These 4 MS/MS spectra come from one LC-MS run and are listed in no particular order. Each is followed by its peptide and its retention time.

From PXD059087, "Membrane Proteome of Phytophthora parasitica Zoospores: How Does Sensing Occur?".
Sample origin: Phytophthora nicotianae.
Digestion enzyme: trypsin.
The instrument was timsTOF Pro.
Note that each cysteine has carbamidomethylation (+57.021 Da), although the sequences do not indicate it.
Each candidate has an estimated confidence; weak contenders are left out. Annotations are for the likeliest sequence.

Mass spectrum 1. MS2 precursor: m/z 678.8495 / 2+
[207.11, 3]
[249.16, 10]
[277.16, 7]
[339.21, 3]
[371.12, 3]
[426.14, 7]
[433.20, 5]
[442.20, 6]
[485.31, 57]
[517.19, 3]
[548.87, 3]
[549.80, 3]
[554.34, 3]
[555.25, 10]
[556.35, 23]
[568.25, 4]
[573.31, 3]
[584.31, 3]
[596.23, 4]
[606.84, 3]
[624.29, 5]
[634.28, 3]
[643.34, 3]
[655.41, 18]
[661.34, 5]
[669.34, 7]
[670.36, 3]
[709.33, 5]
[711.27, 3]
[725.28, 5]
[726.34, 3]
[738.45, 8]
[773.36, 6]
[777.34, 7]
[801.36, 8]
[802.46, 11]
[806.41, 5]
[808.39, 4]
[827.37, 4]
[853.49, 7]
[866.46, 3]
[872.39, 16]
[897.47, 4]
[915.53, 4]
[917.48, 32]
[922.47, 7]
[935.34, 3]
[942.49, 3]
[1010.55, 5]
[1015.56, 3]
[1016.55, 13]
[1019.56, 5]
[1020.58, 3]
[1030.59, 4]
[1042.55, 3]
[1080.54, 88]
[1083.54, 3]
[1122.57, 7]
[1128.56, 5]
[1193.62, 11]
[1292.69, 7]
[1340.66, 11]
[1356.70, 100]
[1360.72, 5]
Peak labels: 249.16 a2, 277.16 b2, 426.14 int YDM[Oxidation], 485.31 y4, 555.25 b4, 556.35 y5, 655.41 y6, 773.36 a6, 801.36 b6, 802.46 y7, 808.39 b7-CH4SO, 872.39 b7, 917.48 y8, 1016.55 y9-CH4SO, 1080.54 y9, 1193.62 y10, 1356.70 p
Peptide matches:
* YLYDM[Oxidation]VAPIQK (confidence 99%)
RT (min): 26.0

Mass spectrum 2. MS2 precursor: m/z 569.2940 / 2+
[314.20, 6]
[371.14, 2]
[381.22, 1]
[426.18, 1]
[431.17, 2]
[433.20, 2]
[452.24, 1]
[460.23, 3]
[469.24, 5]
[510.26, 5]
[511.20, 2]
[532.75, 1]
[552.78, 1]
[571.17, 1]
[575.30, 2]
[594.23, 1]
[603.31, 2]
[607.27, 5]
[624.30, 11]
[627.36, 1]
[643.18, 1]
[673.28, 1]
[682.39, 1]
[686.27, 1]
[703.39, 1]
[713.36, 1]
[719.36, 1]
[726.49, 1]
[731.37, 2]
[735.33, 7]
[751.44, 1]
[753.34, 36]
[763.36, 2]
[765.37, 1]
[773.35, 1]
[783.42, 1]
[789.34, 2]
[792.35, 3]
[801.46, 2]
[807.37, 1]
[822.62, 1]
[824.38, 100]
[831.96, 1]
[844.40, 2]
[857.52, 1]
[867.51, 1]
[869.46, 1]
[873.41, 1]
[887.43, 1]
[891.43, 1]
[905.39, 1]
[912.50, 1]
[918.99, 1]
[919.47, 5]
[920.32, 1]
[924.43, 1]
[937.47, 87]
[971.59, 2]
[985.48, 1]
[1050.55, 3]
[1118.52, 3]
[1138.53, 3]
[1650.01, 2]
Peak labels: 314.20 b3, 381.22 y3, 460.23 y8-H2O++, 469.24 y8++, 510.26 y4, 607.27 y5-NH3, 624.30 y5, 735.33 y6-H2O, 753.34 y6, 824.38 y7, 844.40 b8, 919.47 y8-H2O, 937.47 y8, 1050.55 y9
Peptide matches:
* SLLAENESFK (confidence 99%)
RT (min): 20.8

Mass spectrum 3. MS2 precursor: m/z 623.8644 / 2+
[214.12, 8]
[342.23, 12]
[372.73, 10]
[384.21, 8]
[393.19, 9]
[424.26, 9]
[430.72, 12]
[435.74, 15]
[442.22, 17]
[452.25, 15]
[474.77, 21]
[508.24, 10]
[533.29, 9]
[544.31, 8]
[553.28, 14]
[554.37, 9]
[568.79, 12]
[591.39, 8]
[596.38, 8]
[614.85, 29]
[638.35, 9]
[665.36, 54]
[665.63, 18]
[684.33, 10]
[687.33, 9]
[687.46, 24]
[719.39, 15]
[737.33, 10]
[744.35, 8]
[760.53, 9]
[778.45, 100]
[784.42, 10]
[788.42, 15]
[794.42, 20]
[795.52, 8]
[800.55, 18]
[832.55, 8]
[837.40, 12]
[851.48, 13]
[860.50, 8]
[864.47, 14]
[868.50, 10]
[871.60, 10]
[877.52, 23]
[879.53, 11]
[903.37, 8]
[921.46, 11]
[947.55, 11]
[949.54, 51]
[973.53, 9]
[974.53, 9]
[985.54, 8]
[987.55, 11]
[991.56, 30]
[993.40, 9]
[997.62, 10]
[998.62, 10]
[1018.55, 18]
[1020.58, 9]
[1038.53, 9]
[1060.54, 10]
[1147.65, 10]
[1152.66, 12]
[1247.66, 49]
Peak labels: 452.25 b5-NH3, 614.85 p-H2O++, 665.36 y5, 778.45 y6, 860.50 y7-NH3, 877.52 y7, 974.53 y8-NH3, 991.56 y8, 1147.65 y10
Peptide matches:
* VGVNVLLVDYR (confidence 99%)
RT (min): 32.6

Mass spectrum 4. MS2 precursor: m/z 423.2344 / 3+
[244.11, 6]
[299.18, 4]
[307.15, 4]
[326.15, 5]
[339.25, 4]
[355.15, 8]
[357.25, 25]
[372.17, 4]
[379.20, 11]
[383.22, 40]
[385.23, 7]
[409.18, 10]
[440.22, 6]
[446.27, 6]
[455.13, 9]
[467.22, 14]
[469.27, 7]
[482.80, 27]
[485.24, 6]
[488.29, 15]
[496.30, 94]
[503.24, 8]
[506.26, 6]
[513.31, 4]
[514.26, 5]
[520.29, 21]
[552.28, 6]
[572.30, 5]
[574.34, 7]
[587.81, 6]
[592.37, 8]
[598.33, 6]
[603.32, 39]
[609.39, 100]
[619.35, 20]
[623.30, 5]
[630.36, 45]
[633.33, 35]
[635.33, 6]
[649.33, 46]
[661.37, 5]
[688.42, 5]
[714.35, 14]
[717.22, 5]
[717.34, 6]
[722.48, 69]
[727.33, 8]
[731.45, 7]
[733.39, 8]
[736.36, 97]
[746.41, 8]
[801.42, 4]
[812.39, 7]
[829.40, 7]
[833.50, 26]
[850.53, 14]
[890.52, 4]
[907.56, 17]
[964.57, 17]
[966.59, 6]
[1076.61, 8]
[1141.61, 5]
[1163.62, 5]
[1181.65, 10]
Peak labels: 383.22 y3, 482.80 y9++, 496.30 y4, 592.37 y5-NH3, 609.39 y5, 722.48 y6, 833.50 y7-NH3, 850.53 y7, 890.52 y8-NH3, 907.56 y8, 964.57 y9, 1076.61 y10-NH3, 1163.62 y11-NH3
Peptide matches:
* SSEGGQLILHAR (confidence 99%)
RT (min): 12.6